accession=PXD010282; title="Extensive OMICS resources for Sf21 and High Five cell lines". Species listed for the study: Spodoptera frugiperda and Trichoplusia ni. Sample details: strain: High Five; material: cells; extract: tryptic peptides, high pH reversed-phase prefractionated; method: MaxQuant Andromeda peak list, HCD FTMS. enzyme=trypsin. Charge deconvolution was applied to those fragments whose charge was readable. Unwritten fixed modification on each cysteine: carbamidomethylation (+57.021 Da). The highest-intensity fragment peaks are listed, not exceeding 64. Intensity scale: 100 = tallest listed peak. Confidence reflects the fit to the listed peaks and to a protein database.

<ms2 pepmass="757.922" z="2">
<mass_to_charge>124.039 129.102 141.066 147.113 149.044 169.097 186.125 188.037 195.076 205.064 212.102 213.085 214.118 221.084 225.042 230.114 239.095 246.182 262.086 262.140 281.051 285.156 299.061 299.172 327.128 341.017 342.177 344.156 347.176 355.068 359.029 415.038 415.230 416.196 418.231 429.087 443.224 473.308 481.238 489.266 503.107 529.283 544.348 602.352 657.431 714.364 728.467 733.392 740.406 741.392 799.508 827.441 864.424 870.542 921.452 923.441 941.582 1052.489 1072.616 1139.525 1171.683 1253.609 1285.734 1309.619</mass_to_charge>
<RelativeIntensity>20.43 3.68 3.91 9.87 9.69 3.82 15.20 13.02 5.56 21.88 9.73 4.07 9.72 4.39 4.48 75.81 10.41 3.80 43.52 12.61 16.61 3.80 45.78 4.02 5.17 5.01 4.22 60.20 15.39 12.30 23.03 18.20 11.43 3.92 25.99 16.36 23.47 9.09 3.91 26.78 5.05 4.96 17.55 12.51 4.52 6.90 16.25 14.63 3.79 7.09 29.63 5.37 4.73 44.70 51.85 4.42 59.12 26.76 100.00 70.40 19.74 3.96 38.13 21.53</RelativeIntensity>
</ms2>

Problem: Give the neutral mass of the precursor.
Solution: M = (m/z − 1.00728) × 2 = 1513.829 Da.

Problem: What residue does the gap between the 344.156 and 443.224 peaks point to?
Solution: The gap amounts to 99.068; the matching residue is valine (V) at residue mass 99.068.

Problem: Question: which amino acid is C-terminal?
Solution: Lysine, symbol K.

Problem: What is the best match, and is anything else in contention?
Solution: TQNVMAAAAIANIVK (confidence 99%)

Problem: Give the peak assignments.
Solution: 147.113 -> y(1); 246.182 -> y(2); 473.308 -> y(4); 544.348 -> y(5); 657.431 -> y(6); 728.467 -> y(7); 799.508 -> y(8); 870.542 -> y(9); 941.582 -> y(10); 1072.616 -> y(11); 1171.683 -> y(12); 1285.734 -> y(13); 230.114 -> b(2); 344.156 -> b(3); 443.224 -> b(4); 129.102 -> y(1)-H2O; 212.102 -> b(2)-H2O; 213.085 -> b(2)-NH3; 327.128 -> b(3)-NH3; 415.230 -> a(4); 186.125 -> int NV-CO; 214.118 -> int NV; 285.156 -> int AAAA; 299.172 -> int IAN; 342.177 -> int QNV; 416.196 -> int NVMA

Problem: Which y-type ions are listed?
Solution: y1, y2, y4, y5, y6, y7, y8, y9, y10, y11, y12 and y13.

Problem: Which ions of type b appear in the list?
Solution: b2, b3 and b4.